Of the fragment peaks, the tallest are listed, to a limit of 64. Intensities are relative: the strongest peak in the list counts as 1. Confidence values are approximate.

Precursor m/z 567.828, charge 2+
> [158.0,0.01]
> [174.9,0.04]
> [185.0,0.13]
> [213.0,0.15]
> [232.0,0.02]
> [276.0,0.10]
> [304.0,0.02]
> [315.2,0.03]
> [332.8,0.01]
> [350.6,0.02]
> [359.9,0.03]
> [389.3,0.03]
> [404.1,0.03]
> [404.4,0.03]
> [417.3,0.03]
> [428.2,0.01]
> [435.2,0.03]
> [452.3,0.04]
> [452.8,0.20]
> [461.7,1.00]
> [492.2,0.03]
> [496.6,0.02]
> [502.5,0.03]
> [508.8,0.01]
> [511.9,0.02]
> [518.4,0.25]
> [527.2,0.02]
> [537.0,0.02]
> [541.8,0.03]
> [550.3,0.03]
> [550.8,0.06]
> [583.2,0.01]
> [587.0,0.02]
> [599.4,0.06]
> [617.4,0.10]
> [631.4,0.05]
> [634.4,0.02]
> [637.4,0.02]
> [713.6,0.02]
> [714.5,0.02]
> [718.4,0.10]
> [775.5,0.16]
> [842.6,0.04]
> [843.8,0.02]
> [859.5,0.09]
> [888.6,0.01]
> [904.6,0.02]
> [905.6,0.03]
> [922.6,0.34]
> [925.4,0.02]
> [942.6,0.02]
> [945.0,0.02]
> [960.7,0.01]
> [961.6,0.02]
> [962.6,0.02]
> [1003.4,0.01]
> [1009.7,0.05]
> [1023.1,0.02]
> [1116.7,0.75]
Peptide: IVFGSLNQTR (prob. 99%)
Modifications: none; Intensity explained: 65%; Bonds covered: 7 of 9; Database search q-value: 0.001; Taxon: Desulfonema magnum
Explained peaks:
> [158.0,0.01] [n/a]
> [174.9,0.04] [n/a]
> [185.0,0.13] [a2]
> [213.0,0.15] [b2]
> [232.0,0.02] [n/a]
> [276.0,0.10] [y2]
> [304.0,0.02] [n/a]
> [315.2,0.03] [n/a]
> [332.8,0.01] [n/a]
> [350.6,0.02] [n/a]
> [359.9,0.03] [y6++]
> [389.3,0.03] [a4]
> [404.1,0.03] [y3]
> [404.4,0.03] [n/a]
> [417.3,0.03] [b4]
> [428.2,0.01] [n/a]
> [435.2,0.03] [n/a]
> [452.3,0.04] [n/a]
> [452.8,0.20] [y8-H2O++]
> [461.7,1.00] [y8++]
> [492.2,0.03] [n/a]
> [496.6,0.02] [n/a]
> [502.5,0.03] [n/a]
> [508.8,0.01] [n/a]
> [511.9,0.02] [n/a]
> [518.4,0.25] [y4]
> [527.2,0.02] [n/a]
> [537.0,0.02] [n/a]
> [541.8,0.03] [n/a]
> [550.3,0.03] [n/a]
> [550.8,0.06] [n/a]
> [583.2,0.01] [n/a]
> [587.0,0.02] [n/a]
> [599.4,0.06] [b6-H2O]
> [617.4,0.10] [b6]
> [631.4,0.05] [y5]
> [634.4,0.02] [n/a]
> [637.4,0.02] [n/a]
> [713.6,0.02] [n/a]
> [714.5,0.02] [n/a]
> [718.4,0.10] [y6]
> [775.5,0.16] [y7]
> [842.6,0.04] [b8-NH3]
> [843.8,0.02] [n/a]
> [859.5,0.09] [b8]
> [888.6,0.01] [n/a]
> [904.6,0.02] [y8-H2O]
> [905.6,0.03] [y8-NH3]
> [922.6,0.34] [y8]
> [925.4,0.02] [n/a]
> [942.6,0.02] [n/a]
> [945.0,0.02] [n/a]
> [960.7,0.01] [n/a]
> [961.6,0.02] [n/a]
> [962.6,0.02] [n/a]
> [1003.4,0.01] [n/a]
> [1009.7,0.05] [n/a]
> [1023.1,0.02] [n/a]
> [1116.7,0.75] [n/a]

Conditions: The material is from Desulfonema magnum str. Montpellier. The study asks how the sulfate-reducing Desulfobacteraceae family achieves its broad substrate range, using proteogenomics of six representative species grown on many substrates. This dataset holds shotgun proteomes of Desulfonema magnum cells grown with different single organic substrates (aliphatic acids and aromatic compounds), one run per substrate here. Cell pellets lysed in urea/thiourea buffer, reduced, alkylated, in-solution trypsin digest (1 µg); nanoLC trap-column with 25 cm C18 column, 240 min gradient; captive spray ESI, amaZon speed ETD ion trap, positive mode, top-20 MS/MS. Recorded for this sample: material: cells; medium: p-cresol; extract: whole-cell lysate, in-solution tryptic digest (shotgun). Digestion enzyme: trypsin. Measurements were performed with Bruker Daltonics amaZon series as the instrument. Low-resolution MS/MS; allow 0.5 m/z on fragment masses.